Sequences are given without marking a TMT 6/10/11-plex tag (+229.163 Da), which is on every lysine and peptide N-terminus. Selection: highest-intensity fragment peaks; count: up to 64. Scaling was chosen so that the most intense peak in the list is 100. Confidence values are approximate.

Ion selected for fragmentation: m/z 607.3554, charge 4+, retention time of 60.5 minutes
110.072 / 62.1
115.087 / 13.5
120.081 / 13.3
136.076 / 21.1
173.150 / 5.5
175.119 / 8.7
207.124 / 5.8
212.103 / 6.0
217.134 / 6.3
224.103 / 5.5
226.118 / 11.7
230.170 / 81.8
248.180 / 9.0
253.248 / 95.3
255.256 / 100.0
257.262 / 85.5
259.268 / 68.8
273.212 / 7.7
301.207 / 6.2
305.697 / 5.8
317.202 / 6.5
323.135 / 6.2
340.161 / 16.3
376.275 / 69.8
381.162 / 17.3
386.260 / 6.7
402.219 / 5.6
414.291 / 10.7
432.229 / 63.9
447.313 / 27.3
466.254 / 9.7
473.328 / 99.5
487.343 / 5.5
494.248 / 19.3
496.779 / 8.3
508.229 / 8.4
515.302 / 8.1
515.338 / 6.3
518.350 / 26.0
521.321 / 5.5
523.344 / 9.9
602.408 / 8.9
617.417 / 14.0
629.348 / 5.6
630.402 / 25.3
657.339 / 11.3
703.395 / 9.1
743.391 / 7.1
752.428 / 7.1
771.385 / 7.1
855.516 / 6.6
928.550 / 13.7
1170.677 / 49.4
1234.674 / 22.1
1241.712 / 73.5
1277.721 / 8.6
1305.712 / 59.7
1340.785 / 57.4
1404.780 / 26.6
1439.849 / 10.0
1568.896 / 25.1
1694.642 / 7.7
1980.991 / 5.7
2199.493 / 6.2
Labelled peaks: imm. H = 110.072, tag ion = 230.170, y3++ = 305.697, y1 = 376.275, y2 = 473.328, b4++ = 496.779, b9++ = 752.428, b4-CH4SO = 928.550, b6-CH4SO = 1170.677, b6 = 1234.674, b7-CH4SO = 1241.712, a7 = 1277.721, b7 = 1305.712, b8-CH4SO = 1340.785, b8 = 1404.780, b9-CH4SO = 1439.849, b10-CH4SO = 1568.896
Best match: M(ox)KEEIEAVVEAIHPK, very strong
Mass error: +2.7 ppm
Matched intensity: 45%
Measured neutral mass: 2425.392 Da
Order not fixed by the main ion series: M1-E4, I5-E6, E10-I12

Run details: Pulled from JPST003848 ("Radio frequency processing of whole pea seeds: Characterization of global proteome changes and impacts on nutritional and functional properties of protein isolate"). Sample species: Lathyrus oleraceus subsp. oleraceus. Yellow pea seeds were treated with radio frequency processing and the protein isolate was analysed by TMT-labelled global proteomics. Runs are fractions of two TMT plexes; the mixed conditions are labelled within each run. The sample: material: seed protein isolate. Digestion enzyme: trypsin. The mass spectrometer was Q Exactive.